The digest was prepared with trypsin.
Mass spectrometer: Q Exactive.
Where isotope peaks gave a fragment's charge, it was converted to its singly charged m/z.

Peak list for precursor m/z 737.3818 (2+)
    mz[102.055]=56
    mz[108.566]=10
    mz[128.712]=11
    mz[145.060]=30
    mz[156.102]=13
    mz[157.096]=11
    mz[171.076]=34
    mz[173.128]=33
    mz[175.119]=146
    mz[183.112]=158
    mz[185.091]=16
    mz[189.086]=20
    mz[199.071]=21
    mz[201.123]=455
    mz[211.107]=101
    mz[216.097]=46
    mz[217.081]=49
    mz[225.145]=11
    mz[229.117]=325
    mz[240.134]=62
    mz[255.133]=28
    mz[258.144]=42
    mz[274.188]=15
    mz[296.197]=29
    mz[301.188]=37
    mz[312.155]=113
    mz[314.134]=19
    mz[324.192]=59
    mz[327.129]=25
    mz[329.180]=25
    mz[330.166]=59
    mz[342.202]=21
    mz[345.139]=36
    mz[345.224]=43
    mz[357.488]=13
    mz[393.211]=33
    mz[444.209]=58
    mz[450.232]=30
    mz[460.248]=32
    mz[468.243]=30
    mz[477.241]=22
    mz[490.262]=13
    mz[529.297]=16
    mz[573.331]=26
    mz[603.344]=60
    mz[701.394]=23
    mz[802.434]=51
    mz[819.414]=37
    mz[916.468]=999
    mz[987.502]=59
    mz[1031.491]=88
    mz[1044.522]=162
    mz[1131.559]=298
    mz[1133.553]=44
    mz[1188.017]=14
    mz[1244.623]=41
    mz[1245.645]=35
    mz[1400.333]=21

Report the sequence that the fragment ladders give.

At charge 2+, a precursor m/z of 737.3818 gives a neutral mass of 1472.749 Da.

The y ladder begins at 19.018 (water plus a proton) and is read from the C-terminus:
y1 175.119: +156.101 = R
y2 274.188: +99.069 = V
y3 345.224: +71.036 = A
y4 460.248: +115.024 = D
y5 573.331: +113.083 = L/I
y6 701.394: +128.063 = Q
y7 802.434: +101.040 = T
From: last y ion; to: whole peptide (MH+); difference: 671.32 = a stretch of undetermined residues

For the b series, read from the N-terminus and start from a proton (1.007):
b2 201.123: +200.116 = a mass that would fit L/I + S, or T + V
b3 330.166: +129.043 = E

b 330.166 plus y 802.434 differs from the neutral mass plus two protons by 342.16 = a mass that would fit R + W

These singly charged ions give only part of the sequence: (200.116 Da)E(342.16 Da)TQLDAVR. L is written for L/I.

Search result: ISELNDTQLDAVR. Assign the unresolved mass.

200.116 = IS (calculated 200.116)
342.16 = LND (calculated 342.154)
The peptide's calculated mass is 1472.747 Da.

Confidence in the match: 0.98
Peaks accounted for:
- 175.12: y1+
- 274.19: y2+
- 345.22: y3+
- 460.25: y4+
- 573.33: y5+
- 701.39: y6+
- 802.43: y7+
- 201.12: b2+
- 330.17: b3+
- 393.21: y7-NH3++
- 450.23: y8-H2O++
- 183.11: b2-H2O+
- 312.16: b3-H2O+
- 173.13: a2+
- 327.13: int. DTQ-H2O
- 345.14: int. DTQ
- 444.21: int. SELN
- 102.06: immonium E